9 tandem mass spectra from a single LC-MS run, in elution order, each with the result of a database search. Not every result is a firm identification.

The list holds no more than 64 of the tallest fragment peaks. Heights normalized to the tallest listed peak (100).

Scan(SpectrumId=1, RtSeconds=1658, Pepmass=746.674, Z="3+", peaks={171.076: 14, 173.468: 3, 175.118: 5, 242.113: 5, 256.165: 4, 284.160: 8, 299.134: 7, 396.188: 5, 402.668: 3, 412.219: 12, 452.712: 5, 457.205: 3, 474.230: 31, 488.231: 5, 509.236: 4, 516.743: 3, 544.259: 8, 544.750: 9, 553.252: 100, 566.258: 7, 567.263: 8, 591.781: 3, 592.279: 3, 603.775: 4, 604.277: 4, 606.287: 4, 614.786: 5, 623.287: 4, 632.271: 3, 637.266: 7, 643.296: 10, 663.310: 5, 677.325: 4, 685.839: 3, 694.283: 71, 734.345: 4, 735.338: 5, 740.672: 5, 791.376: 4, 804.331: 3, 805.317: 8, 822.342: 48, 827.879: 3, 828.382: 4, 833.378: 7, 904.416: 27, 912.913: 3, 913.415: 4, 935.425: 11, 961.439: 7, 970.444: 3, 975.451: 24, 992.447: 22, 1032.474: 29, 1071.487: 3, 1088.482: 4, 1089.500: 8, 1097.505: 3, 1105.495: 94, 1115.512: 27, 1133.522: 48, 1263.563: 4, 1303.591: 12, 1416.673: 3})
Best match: no peptide assigned

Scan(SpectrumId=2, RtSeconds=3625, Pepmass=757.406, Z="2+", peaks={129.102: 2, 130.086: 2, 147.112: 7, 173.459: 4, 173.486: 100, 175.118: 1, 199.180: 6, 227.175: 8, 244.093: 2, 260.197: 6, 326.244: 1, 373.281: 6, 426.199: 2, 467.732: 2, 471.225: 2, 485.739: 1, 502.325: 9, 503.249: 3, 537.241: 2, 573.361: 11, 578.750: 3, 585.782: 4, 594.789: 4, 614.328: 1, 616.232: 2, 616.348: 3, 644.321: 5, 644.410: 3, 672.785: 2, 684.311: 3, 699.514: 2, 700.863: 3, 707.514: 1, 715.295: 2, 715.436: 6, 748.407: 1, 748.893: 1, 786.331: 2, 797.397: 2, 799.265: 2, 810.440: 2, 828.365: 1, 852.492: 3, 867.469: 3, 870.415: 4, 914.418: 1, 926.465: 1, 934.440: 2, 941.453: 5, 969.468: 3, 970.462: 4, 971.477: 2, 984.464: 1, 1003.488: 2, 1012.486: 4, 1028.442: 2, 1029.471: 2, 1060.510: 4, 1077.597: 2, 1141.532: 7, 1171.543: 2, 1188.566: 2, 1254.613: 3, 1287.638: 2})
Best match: ILVQGC(+47.98)HAAAELIK
Match probability: 0.90
Alternative assignments: -
Cleavages seen: 13 of 13
Labelled peaks:
573.361 y5
502.325 y4
227.175 b2
147.112 y1
1141.532 b11
199.180 a2
373.281 y3
715.436 y7
260.197 y2
644.321 y12^2
941.453 b9
585.782 y11-H2O^2
870.415 b8
594.789 y11^2
1060.510 y10
1012.486 b10
852.492 y8
700.863 y13^2
1254.613 b12
1171.543 y11-NH3
129.102 y1-H2O
1287.638 y12
130.086 y1-NH3
1188.566 y11
1003.488 y9
471.225 b9^2
748.407 precursor-H2O^2
748.893 precursor-NH3^2
326.244 b3

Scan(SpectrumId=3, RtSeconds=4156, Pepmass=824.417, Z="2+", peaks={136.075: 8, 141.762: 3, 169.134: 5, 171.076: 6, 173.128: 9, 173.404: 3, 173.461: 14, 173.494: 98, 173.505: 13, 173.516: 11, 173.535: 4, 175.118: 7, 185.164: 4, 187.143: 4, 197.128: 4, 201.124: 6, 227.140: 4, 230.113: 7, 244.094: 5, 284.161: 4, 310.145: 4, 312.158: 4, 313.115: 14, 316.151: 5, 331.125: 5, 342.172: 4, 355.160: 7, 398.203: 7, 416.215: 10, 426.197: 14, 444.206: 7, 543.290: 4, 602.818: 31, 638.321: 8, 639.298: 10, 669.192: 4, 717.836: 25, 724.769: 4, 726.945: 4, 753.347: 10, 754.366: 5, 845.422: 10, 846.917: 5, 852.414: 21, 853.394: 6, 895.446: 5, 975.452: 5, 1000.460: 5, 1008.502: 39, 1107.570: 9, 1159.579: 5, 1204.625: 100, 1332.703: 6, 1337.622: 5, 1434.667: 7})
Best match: SLDGAPVGVVDQSLM(+31.99)K
Match probability: 0.90
Alternative assignments: -
Cleavages seen: 9 of 15
Labelled peaks:
1204.625 y11
1008.502 y9
602.818 y11^2
852.414 y7
313.115 int. DQS-H2O
426.197 b5-H2O
753.347 y6
416.215 a5
173.128 a2
1107.570 y10
638.321 y5
355.160 b4-H2O
444.206 b5
1332.703 y13
201.124 b2
169.134 int. PV-CO
331.125 int. DQS
316.151 b3
244.094 int. DQ
310.145 y2
197.128 int. PV

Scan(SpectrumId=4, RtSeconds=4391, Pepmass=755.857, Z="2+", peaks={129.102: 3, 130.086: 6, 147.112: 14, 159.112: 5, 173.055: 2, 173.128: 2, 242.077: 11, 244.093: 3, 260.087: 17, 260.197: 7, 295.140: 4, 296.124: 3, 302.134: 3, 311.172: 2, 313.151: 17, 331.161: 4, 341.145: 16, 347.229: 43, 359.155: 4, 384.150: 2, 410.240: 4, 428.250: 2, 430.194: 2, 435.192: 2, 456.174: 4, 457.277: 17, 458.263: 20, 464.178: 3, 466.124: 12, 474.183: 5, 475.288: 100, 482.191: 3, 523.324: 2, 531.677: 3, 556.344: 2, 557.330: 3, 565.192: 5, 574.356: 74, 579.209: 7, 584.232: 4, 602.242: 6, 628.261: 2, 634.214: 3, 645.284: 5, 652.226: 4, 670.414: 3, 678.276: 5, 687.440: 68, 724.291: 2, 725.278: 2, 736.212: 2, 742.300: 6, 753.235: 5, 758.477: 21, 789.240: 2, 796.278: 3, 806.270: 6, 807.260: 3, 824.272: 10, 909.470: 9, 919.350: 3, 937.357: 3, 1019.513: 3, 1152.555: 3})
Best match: GDSVDQC(+47.98)ALVQSIK
Match probability: 0.90
Alternative assignments: -
Cleavages seen: 12 of 13
Labelled peaks:
475.288 y4
574.356 y5
687.440 y6
347.229 y3
758.477 y7
458.263 y4-NH3
457.277 y4-H2O
260.087 b3
341.145 b4-H2O
147.112 y1
466.124 int. DQC(+47.98)A
242.077 b3-H2O
824.272 b8
909.470 y8
260.197 y2
130.086 y1-NH3
602.242 b6
753.235 b7
474.183 b5
456.174 b5-H2O
331.161 a4
584.232 b6-H2O
359.155 b4
1152.555 y10
302.134 int. DSV
557.330 y5-NH3
1019.513 y9-H2O
244.093 int. DQ
937.357 b9
670.414 y6-NH3
796.278 a8
129.102 y1-H2O
464.178 int. QC(+47.98)AL
919.350 b9-H2O
430.194 int. SVDQ
435.192 int. C(+47.98)ALV
556.344 y5-H2O
428.250 int. LVQS
173.055 b2
736.212 b7-NH3

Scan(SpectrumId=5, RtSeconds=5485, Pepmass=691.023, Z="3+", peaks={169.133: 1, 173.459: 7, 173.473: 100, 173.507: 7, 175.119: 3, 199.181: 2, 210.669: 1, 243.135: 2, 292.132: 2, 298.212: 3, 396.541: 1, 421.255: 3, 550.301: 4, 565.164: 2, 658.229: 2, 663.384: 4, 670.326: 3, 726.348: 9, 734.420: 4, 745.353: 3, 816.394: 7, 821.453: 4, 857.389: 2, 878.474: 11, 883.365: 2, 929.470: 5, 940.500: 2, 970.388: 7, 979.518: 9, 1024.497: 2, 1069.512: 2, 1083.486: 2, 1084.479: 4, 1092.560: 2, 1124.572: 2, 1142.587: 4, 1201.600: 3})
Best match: M(+31.99)KPLDGAALYTGSALEFVR
Match probability: 0.85
Alternative assignments: something else [0.15]
Cleavages seen: 12 of 18
Labelled peaks:
878.474 y8
979.518 y9
816.394 b8
929.470 b9
663.384 y5
550.301 y4
821.453 y7
1142.587 y10
734.420 y6
175.119 y1
421.255 y3
745.353 b7
292.132 b2
1124.572 y10-H2O

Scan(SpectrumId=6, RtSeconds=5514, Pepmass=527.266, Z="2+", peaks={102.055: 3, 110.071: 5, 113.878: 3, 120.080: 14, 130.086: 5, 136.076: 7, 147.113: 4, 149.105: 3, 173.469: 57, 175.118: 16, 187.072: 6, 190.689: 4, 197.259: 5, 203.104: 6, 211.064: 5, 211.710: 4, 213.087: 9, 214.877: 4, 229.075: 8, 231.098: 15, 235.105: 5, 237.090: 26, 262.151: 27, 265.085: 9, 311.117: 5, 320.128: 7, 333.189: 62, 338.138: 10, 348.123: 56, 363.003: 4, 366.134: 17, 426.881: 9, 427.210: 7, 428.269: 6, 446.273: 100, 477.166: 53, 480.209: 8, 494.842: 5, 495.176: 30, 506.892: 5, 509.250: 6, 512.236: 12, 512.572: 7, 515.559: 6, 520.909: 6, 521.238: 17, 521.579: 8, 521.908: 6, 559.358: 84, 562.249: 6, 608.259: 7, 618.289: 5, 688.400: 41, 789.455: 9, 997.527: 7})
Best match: C(+47.98)LTEILASR
Match probability: 0.85
Alternative assignments: something else [0.15]
Cleavages seen: 7 of 8
Labelled peaks:
446.273 y4
559.358 y5
333.189 y3
348.123 b3-H2O
477.166 b4-H2O
688.400 y6
495.176 b4
262.151 y2
237.090 a2
366.134 b3
175.118 y1
231.098 int. TE
338.138 a3
265.085 b2
213.087 int. TE-H2O
789.455 y7
608.259 b5
203.104 int. TE-CO
102.055 immonium E

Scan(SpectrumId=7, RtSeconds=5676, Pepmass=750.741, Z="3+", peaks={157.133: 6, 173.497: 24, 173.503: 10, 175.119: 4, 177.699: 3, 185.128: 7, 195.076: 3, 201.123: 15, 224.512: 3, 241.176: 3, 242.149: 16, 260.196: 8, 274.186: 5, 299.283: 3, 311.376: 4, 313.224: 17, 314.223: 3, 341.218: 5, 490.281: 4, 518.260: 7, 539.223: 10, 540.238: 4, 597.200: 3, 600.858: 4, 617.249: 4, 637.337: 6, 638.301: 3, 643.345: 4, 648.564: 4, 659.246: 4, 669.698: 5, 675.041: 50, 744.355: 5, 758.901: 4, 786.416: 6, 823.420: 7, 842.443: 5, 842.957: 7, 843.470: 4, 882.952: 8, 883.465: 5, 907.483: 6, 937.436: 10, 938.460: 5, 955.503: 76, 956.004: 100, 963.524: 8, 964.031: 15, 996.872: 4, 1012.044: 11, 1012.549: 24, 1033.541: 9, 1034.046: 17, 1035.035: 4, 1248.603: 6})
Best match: ALGVPQIAVLVTN(+0.98)RPSDDEVR
Match probability: 0.75
Alternative assignments: something else [0.25]
Labelled peaks:
956.004 y17^2 isotope
955.503 y17^2
313.224 a4
1034.046 y19^2 isotope
242.149 b3
1033.541 y19^2
518.260 y4
842.957 y15^2
185.128 b2
157.133 a2
786.416 y14^2
341.218 b4
274.186 y2
175.119 y1

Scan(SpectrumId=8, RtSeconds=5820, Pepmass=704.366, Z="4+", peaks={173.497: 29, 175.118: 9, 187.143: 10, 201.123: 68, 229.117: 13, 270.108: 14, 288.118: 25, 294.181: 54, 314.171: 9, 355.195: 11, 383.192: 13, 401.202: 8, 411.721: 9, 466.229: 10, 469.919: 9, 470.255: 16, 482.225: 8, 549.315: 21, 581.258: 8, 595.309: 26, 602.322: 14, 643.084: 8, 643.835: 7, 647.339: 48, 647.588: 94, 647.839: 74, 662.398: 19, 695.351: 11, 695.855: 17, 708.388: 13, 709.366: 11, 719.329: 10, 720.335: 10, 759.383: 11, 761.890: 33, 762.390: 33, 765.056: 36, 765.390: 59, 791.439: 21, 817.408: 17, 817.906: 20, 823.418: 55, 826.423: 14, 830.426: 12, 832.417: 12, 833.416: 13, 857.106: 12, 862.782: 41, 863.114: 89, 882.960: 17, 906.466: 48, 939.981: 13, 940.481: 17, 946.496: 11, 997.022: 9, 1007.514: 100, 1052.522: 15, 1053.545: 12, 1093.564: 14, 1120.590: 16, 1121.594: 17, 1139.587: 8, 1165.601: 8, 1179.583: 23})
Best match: DLPPDTALLDLQNN(+0.98)KITEIKDGDFK
Match probability: 0.50
Alternative assignments: DLPPDTALLDLQN(+0.98)NKITEIKDGDFK [0.45]
The peaks do not settle the modification site.
Labelled peaks (best match):
647.588 y23^4 isotope
863.114 y23^3 isotope
647.839 y23^4 2nd isotope
201.123 a2
823.418 b8
294.181 y2
647.339 y23^4
862.782 y23^3
762.390 y13^2 isotope
761.890 y13^2
595.309 int. PPDTAL
288.118 int. DTA
817.906 y14-NH3^2 isotope
940.481 y16^2 isotope
817.408 y14-NH3^2
695.855 y12-H2O^2
470.255 y12^3
1052.522 y9
270.108 int. DTA-H2O
939.981 y16^2
229.117 b2
1053.545 b19^2
830.426 y22^3
466.229 y4
997.022 b18^2
411.721 y7^2
581.258 y5
482.225 int. PPDTA
1165.601 y10
401.202 int. DTAL

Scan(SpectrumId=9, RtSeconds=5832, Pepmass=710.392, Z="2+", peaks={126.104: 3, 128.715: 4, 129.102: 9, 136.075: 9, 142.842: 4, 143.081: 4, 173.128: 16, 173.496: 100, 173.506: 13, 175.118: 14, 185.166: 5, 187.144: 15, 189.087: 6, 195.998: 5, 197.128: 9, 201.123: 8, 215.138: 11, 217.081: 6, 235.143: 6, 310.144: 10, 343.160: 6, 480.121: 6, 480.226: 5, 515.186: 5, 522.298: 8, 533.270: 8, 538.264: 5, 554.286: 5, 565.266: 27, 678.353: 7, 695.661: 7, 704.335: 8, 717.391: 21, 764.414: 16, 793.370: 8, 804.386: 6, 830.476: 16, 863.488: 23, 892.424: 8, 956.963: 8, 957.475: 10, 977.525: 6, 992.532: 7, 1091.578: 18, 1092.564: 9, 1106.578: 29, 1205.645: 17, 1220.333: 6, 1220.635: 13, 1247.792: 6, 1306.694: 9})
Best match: ITVNEVELLVM(+31.99)K
Match probability: 0.90
Alternative assignments: -
Cleavages seen: 8 of 11
Labelled peaks:
1106.578 y9
863.488 y7
1205.645 y10
764.414 y6
187.144 a2
215.138 b2
310.144 y2
197.128 b2-H2O
129.102 y1-H2O
1306.694 y11
522.298 y4
992.532 y8
343.160 int. VNE

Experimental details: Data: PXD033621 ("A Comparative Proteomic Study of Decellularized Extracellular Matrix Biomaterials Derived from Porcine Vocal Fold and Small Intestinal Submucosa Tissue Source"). Organism(s): Sus scrofa. Recorded for this sample: material: small intestinal submucosa; treatment: decellularized (commercial). Enzymatic digestion was performed using trypsin. MS/MS acquired on Orbitrap Fusion.